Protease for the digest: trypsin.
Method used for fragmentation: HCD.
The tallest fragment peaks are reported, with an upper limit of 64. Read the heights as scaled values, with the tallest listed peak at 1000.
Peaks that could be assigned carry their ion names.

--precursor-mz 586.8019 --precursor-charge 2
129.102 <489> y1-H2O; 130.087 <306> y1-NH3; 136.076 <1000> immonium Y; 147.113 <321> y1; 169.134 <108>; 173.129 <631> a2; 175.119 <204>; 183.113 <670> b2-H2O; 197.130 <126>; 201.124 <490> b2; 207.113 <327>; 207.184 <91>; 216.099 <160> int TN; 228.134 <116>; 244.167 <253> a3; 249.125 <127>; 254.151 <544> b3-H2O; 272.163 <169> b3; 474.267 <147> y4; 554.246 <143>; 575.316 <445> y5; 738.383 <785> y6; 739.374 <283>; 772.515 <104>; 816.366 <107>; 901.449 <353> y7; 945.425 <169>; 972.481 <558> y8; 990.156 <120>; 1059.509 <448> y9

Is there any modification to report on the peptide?
None.

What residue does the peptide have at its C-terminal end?
Lysine (K).

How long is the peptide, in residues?
Peptide length = 10 residues.

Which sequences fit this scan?
LSAYYTNNVK (almost certain)

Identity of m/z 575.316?
The signal at m/z 575.316 is annotated y5: the last 5 residues (TNNVK), charge 1+.

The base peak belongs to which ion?
The peak at m/z 136.076 is assigned to immonium Y, which represents the immonium ion of tyrosine.

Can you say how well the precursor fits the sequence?
That is an error of +1.6 ppm, since the calculated m/z is 586.8009.

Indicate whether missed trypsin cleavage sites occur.
Missed cleavages: none.